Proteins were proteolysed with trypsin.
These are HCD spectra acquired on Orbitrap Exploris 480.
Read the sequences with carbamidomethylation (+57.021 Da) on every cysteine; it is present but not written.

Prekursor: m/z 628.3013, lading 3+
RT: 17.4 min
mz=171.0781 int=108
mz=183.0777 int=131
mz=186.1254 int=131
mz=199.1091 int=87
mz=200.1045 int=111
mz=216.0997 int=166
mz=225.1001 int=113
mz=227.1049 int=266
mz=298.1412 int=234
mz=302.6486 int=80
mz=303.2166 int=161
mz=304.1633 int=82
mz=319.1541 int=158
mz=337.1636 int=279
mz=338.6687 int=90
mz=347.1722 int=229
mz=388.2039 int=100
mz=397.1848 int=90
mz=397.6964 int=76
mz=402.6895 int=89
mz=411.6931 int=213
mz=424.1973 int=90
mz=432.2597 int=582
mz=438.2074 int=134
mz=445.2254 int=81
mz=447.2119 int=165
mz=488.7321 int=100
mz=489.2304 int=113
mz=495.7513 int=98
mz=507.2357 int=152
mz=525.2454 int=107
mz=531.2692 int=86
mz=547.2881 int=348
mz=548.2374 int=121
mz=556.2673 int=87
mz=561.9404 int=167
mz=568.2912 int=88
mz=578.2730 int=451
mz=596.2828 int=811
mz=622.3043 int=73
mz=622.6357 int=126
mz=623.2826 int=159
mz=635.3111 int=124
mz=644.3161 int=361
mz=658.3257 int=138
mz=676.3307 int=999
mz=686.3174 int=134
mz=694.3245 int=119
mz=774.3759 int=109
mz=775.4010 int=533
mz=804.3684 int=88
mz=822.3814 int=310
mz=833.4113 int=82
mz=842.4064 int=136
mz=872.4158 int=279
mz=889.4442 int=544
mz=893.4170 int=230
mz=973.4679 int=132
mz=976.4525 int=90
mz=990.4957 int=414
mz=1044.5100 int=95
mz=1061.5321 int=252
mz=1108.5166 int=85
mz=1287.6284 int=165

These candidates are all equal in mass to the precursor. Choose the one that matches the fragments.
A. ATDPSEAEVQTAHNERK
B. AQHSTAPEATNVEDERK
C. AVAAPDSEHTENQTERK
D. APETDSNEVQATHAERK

B; AQHSTAPEATNVEDERK. Matched b and y ions: 2 for A, 27 for B, 4 for C and 3 for D.

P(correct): 0.99
Labelled peaks: 183.0777: b2-NH3 | 199.1091: internal-PE-CO | 200.1045: b2 | 216.0997: internal-TN | 225.1001: internal-HS | 227.1049: internal-PE | 298.1412: internal-APE | 303.2166: y2 | 319.1541: b3-H2O | 337.1636: b3 | 338.6687: y5++ | 347.1722: b7++ | 388.2039: y6++ | 397.1848: internal-HSTA | 402.6895: b8-H2O++ | 411.6931: b8++ | 424.1973: b4 | 432.2597: y3 | 438.2074: b9-H2O++ | 445.2254: y7++ | 447.2119: b9++ | 488.7321: b10-H2O++ | 489.2304: b10-H2O++ iso1 | 495.7513: y8++ | 507.2357: b5-H2O | 525.2454: b5 | 531.2692: y9++ | 547.2881: y4 | 561.9404: y15+++ | 568.2912: a6 | 578.2730: b6-H2O | 596.2828: b6 | 622.3043: precursor-H2O+++ | 622.6357: precursor-NH3+++ | 635.3111: y11-H2O++ | 644.3161: y11++ | 658.3257: y5-H2O | 676.3307: y5 | 775.4010: y6 | 804.3684: b8-H2O | 822.3814: b8 | 842.4064: y15++ | 872.4158: y7-NH3 | 889.4442: y7 | 893.4170: b9 | 973.4679: y8-NH3 | 976.4525: b10-H2O | 990.4957: y8 | 1044.5100: y9-NH3 | 1061.5321: y9 | 1108.5166: b11 | 1287.6284: y11